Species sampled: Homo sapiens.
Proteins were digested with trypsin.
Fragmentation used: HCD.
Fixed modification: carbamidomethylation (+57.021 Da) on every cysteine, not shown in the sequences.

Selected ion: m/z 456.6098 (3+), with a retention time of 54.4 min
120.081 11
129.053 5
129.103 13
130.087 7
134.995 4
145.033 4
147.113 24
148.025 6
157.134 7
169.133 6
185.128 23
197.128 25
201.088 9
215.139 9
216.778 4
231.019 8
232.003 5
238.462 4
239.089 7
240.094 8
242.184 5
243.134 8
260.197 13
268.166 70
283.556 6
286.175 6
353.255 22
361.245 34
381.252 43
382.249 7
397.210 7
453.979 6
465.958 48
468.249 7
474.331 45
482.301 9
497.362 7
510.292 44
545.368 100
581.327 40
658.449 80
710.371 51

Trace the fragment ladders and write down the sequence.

Precursor m/z 456.6098, charge 3+, neutral mass 1366.808 Da.

y ladder (C-terminus first), start = water + proton (19.018):
y1 147.113: +128.095 = K
y2 260.197: +113.084 = L/I
y3 361.245: +101.048 = T
y4 474.331: +113.086 = L/I
y5 545.368: +71.037 = A
y6 658.449: +113.081 = L/I
From the last y ion up to MH+: 709.37 = a gap, not read here

Beginning at a proton (1.007), read the b ions from the N-terminus:
b2 197.128: +196.121 = a gap, perhaps P + V
b3 268.166: +71.038 = A
b4 381.252: +113.086 = L/I
b5 510.292: +129.040 = E
b6 581.327: +71.035 = A
b7 710.371: +129.044 = E

Sequence with mass gaps: [196.121 Da]ALEAELALTLK. Mass does not tell L from I, so L stands for either.

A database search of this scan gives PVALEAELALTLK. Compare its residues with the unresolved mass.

- PV: calculated 196.121, observed 196.121
Whole peptide: calculated 1366.807 Da, measured 1366.808.

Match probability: 99%
Annotation:
147.11,y1+
260.20,y2+
361.25,y3+
474.33,y4+
545.37,y5+
658.45,y6+
197.13,b2+
268.17,b3+
381.25,b4+
510.29,b5+
581.33,b6+
710.37,b7+
129.10,y1-H2O+
130.09,y1-NH3+
242.18,y2-H2O+
169.13,a2+
353.26,a4+
482.30,a5+
157.13,internal AL-CO
185.13,internal AL
201.09,internal EA
215.14,internal LT
243.13,internal LE
286.18,internal ALT